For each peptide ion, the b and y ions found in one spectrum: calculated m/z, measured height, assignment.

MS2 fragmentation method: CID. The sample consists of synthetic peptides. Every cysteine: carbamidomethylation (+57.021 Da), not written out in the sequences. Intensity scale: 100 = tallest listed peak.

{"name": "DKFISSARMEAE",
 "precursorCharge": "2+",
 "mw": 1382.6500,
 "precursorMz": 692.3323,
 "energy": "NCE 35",
 "mz_values": [219.098, 244.129, 348.140, 353.663, 375.195, 391.198, 397.179, 453.246, 479.181, 497.237, 504.282, 518.766, 583.287, 591.314, 618.806, 634.819, 635.282, 678.346, 706.319, 749.383, 793.351, 880.383, 905.484, 993.467, 1036.524, 1140.535, 1165.567, 1236.604],
 "intensity_values": [2, 8, 1, 1, 1, 19, 1, 1, 2, 1, 26, 2, 25, 11, 54, 47, 47, 4, 9, 3, 27, 100, 7, 62, 4, 54, 5, 2],
 "ann": ["y2", "b2", "y3", "y6 2+", "b7 2+", "b3", "y7 2+", "b8 2+", "y4", "y9 2+", "b4", "b9 2+", "b10 2+", "b5", "b11 2+", "y11 2+", "y5", "b6", "y6", "b7", "y7", "y8", "b8", "y9", "b9", "y10", "b10", "b11"]}

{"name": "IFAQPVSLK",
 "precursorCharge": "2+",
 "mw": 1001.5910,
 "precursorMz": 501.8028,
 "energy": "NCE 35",
 "mz_values": [147.113, 260.197, 261.160, 272.179, 332.197, 336.208, 347.229, 371.727, 445.261, 446.297, 460.255, 543.350, 557.308, 656.377, 671.409, 742.446, 743.409, 856.493, 889.514],
 "intensity_values": [1, 1, 30, 1, 7, 1, 5, 2, 7, 1, 10, 31, 1, 3, 13, 100, 34, 1, 9],
 "ann": ["y1", "y2", "b2", "y5 2+", "b3", "y6 2+", "y3", "y7 2+", "y8 2+", "y4", "b4", "y5", "b5", "b6", "y6", "y7", "b7", "b8", "y8"]}

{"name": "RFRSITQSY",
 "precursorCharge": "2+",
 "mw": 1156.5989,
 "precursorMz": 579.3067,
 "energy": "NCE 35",
 "mz_values": [182.081, 269.113, 274.159, 304.177, 330.701, 381.224, 397.172, 427.722, 445.254, 460.278, 488.770, 498.219, 501.256, 547.310, 611.304, 660.394, 698.336, 761.442, 854.437, 889.500, 976.532, 1001.505],
 "intensity_values": [3, 6, 1, 1, 1, 3, 1, 2, 7, 7, 10, 100, 1, 2, 1, 1, 1, 1, 2, 1, 1, 4],
 "ann": ["y1", "y2", "b4 2+", "b2", "b5 2+", "b6 2+", "y3", "y7 2+", "b7 2+", "b3", "b8 2+", "y4", "y8 2+", "b4", "y5", "b5", "y6", "b6", "y7", "b7", "b8", "y8"]}

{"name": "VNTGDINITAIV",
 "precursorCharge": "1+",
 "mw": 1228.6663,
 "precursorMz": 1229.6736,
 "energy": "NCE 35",
 "mz_values": [372.188, 487.215, 516.339, 600.299, 630.382, 714.342, 743.466, 827.426, 858.493, 915.515, 928.473, 999.511, 1016.562, 1112.595, 1130.605],
 "intensity_values": [1, 1, 1, 1, 2, 3, 1, 20, 1, 1, 9, 45, 2, 100, 1],
 "ann": ["b4", "b5", "y5", "b6", "y6", "b7", "y7", "b8", "y8", "y9", "b9", "b10", "y10", "b11", "y11"]}

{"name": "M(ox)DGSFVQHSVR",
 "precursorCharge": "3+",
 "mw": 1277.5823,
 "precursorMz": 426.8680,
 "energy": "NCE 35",
 "mz_values": [175.119, 181.113, 249.643, 263.070, 274.187, 313.672, 320.091, 361.219, 363.206, 407.123, 436.741, 459.692, 480.257, 498.278, 503.208, 508.767, 554.192, 566.281, 626.337, 653.260, 725.405, 781.319, 872.474],
 "intensity_values": [3, 3, 8, 17, 4, 7, 2, 16, 80, 6, 37, 4, 25, 24, 2, 100, 13, 67, 7, 30, 2, 2, 1],
 "ann": ["y1", "y3 2+", "y4 2+", "b2", "y2", "y5 2+", "b3", "y3", "y6 2+", "b4", "y7 2+", "b8 2+", "y8 2+", "y4", "b9 2+", "y9 2+", "b5", "y10 2+", "y5", "b6", "y6", "b7", "y7"]}

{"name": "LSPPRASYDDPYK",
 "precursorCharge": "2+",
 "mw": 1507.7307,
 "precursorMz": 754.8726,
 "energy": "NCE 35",
 "mz_values": [298.176, 310.176, 355.203, 395.229, 407.229, 444.193, 479.711, 494.248, 522.256, 551.330, 551.762, 557.762, 600.288, 606.288, 622.367, 637.283, 654.815, 681.820, 698.331, 709.399, 800.346, 872.462, 887.378, 958.415, 987.489, 1102.516, 1114.516, 1199.569, 1211.569, 1308.622, 1362.632, 1395.654],
 "intensity_values": [1, 4, 1, 1, 56, 1, 1, 1, 20, 2, 2, 1, 1, 2, 3, 3, 31, 4, 5, 4, 1, 3, 2, 2, 41, 100, 1, 1, 2, 3, 6, 1],
 "ann": ["b3", "y2", "b7 2+", "b4", "y3", "y7 2+", "y8 2+", "b9 2+", "y4", "b5", "b10 2+", "y9 2+", "b11 2+", "y10 2+", "b6", "y5", "y11 2+", "b12 2+", "y12 2+", "b7", "y6", "b8", "y7", "y8", "b9", "b10", "y9", "b11", "y10", "y11", "b12", "y12"]}

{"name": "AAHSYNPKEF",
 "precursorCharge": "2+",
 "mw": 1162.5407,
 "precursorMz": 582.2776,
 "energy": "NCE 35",
 "mz_values": [166.086, 280.140, 295.129, 367.172, 371.169, 399.195, 423.224, 435.217, 442.711, 499.738, 511.241, 520.277, 530.236, 546.759, 634.320, 644.279, 741.331, 797.383, 869.426, 884.415, 998.469, 1021.474],
 "intensity_values": [1, 8, 5, 5, 1, 1, 3, 10, 3, 54, 51, 29, 44, 100, 8, 26, 3, 10, 23, 19, 4, 1],
 "ann": ["y1", "b3", "y2", "b4", "b7 2+", "y6 2+", "y3", "b8 2+", "y7 2+", "b9 2+", "y8 2+", "y4", "b5", "y9 2+", "y5", "b6", "b7", "y6", "b8", "y7", "b9", "y8"]}

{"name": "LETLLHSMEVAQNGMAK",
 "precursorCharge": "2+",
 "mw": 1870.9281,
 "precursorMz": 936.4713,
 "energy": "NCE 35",
 "mz_values": [344.182, 349.190, 406.212, 457.266, 463.244, 474.234, 520.255, 527.766, 539.755, 570.350, 577.300, 583.271, 612.818, 648.313, 651.800, 676.848, 707.409, 708.342, 719.350, 733.869, 762.380, 764.884, 794.441, 815.408, 818.419, 827.900, 863.419, 879.929, 925.481, 947.461, 1054.524, 1078.502, 1153.592, 1165.534, 1224.629, 1302.593, 1352.688, 1415.677, 1466.731, 1523.752, 1528.761, 1629.809, 1654.793, 1725.830, 1758.851],
 "intensity_values": [5, 1, 5, 5, 1, 1, 9, 1, 1, 5, 1, 1, 1, 9, 20, 1, 28, 12, 32, 1, 9, 7, 16, 31, 23, 1, 3, 3, 5, 17, 22, 36, 31, 100, 19, 100, 12, 19, 7, 3, 2, 2, 7, 5, 1],
 "ann": ["b3", "y3", "y4", "b4", "b8 2+", "y9 2+", "y5", "b9 2+", "y10 2+", "b5", "b10 2+", "y11 2+", "b11 2+", "y6", "y12 2+", "b12 2+", "b6", "y13 2+", "y7", "b13 2+", "b14 2+", "y14 2+", "b7", "y15 2+", "y8", "b15 2+", "b16 2+", "y16 2+", "b8", "y9", "b9", "y10", "b10", "y11", "b11", "y12", "b12", "y13", "b13", "b14", "y14", "y15", "b15", "b16", "y16"]}

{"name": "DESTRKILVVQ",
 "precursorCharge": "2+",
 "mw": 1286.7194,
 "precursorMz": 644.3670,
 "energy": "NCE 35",
 "mz_values": [245.077, 246.145, 295.132, 332.109, 345.213, 350.242, 359.180, 428.292, 433.157, 458.297, 472.264, 478.816, 521.798, 522.332, 571.332, 571.381, 586.854, 589.258, 699.476, 717.353, 830.437, 855.577, 943.521, 956.625, 1042.589, 1043.657, 1141.658, 1172.700],
 "intensity_values": [18, 36, 1, 4, 5, 1, 1, 1, 1, 15, 10, 4, 35, 69, 67, 67, 87, 14, 8, 17, 38, 2, 46, 2, 100, 54, 36, 1],
 "ann": ["b2", "y2", "b5 2+", "b3", "y3", "y6 2+", "b6 2+", "y7 2+", "b4", "y4", "b8 2+", "y8 2+", "b9 2+", "y9 2+", "b10 2+", "y5", "y10 2+", "b5", "y6", "b6", "b7", "y7", "b8", "y8", "b9", "y9", "b10", "y10"]}

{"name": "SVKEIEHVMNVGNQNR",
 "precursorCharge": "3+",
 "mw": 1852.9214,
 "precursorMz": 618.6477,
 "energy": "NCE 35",
 "mz_values": [175.119, 187.108, 209.114, 266.135, 279.168, 289.162, 294.646, 315.203, 344.180, 401.202, 412.219, 417.220, 444.245, 461.753, 466.722, 516.256, 527.273, 531.263, 584.295, 584.786, 588.285, 633.829, 649.307, 662.340, 686.372, 687.353, 705.849, 719.361, 770.370, 783.391, 801.396, 823.431, 834.418, 840.412, 883.952, 922.499, 932.437, 1031.505, 1053.540, 1167.583, 1168.564, 1266.651, 1410.691, 1539.733],
 "intensity_values": [1, 3, 1, 1, 1, 2, 1, 2, 3, 2, 49, 4, 7, 40, 5, 6, 24, 15, 34, 34, 100, 30, 5, 10, 8, 30, 16, 6, 53, 4, 60, 22, 75, 2, 1, 5, 52, 10, 3, 1, 2, 1, 1, 1],
 "ann": ["y1", "b2", "y3 2+", "y4 2+", "b5 2+", "y2", "y5 2+", "b3", "y6 2+", "y7 2+", "b7 2+", "y3", "b4", "b8 2+", "y8 2+", "y9 2+", "b9 2+", "y4", "b10 2+", "y10 2+", "y5", "b11 2+", "y11 2+", "b12 2+", "b6", "y6", "y12 2+", "b13 2+", "y13 2+", "b14 2+", "y7", "b7", "y14 2+", "b15 2+", "y15 2+", "b8", "y8", "y9", "b9", "b10", "y10", "b11", "y12", "y13"]}